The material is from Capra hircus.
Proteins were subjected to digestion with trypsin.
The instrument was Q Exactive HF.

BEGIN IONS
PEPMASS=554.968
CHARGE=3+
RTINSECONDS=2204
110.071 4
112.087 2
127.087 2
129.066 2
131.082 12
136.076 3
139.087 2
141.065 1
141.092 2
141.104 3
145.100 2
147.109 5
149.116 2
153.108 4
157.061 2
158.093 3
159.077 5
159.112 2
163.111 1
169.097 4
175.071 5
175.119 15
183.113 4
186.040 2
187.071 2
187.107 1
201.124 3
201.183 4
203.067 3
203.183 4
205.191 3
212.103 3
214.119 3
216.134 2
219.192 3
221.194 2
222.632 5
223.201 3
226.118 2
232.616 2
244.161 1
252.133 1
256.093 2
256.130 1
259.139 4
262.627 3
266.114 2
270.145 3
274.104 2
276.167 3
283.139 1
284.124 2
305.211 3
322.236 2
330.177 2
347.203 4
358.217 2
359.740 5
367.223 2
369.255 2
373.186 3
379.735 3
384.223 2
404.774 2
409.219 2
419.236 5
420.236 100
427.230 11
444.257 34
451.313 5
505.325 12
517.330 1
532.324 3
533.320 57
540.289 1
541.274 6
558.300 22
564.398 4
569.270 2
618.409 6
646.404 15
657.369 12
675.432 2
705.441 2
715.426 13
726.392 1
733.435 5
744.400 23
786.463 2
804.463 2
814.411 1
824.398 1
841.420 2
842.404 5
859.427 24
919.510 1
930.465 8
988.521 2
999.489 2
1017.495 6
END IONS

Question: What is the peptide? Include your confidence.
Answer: [iTRAQ8plex]-DLLSAN[Deamidated]SVNPATR
Confidence: 99%

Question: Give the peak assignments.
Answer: 112.09 [imm R-NH3]; 131.08 [internal SA-CO]; 141.07 [internal SA-H2O]; 158.09 [y1-NH3]; 159.08 [internal SA]; 159.11 [internal SV-CO]; 169.10 [internal PA]; 175.07 [internal N[Deamidated]S-CO]; 175.12 [y1]; 183.11 [internal LS-H2O]; 187.07 [internal AN[Deamidated]]; 187.11 [internal SV]; 201.12 [internal LS]; 203.07 [internal N[Deamidated]S]; 212.10 [internal NP]; 214.12 [y4-NH3^2+]; 222.63 [y4^2+]; 252.13 [internal PAT-H2O]; 256.09 [internal SAN[Deamidated]-H2O]; 259.14 [y2-NH3]; 270.15 [internal PAT]; 274.10 [internal SAN[Deamidated]]; 276.17 [y2]; 283.14 [internal NPA]; 305.21 [intact tag]; 330.18 [y3-NH3]; 347.20 [y3]; 420.24 [b1]; 427.23 [y4-NH3]; 444.26 [y4]; 505.33 [a2]; 533.32 [b2]; 540.29 [y5-H2O]; 541.27 [y5-NH3]; 558.30 [y5]; 618.41 [a3]; 646.40 [b3]; 657.37 [y6]; 705.44 [a4]; 715.43 [b4-H2O]; 726.39 [y7-H2O]; 733.44 [b4]; 744.40 [y7]; 786.46 [b5-H2O]; 841.42 [y8-H2O]; 842.40 [y8-NH3]; 859.43 [y8]; 919.51 [b6]; 930.47 [y9]; 988.52 [b7-H2O]; 999.49 [y10-H2O]; 1017.50 [y10]

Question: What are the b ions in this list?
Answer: b1, b2, b3, b4 and b6.

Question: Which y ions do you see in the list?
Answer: y1, y2, y3, y4, y5, y6, y7, y8, y9 and y10.

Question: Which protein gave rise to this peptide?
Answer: Serpin B6 (LOC108635143, A0A452F9K9), residues 197 to 209; the same sequence is also encoded elsewhere (other genes: 4).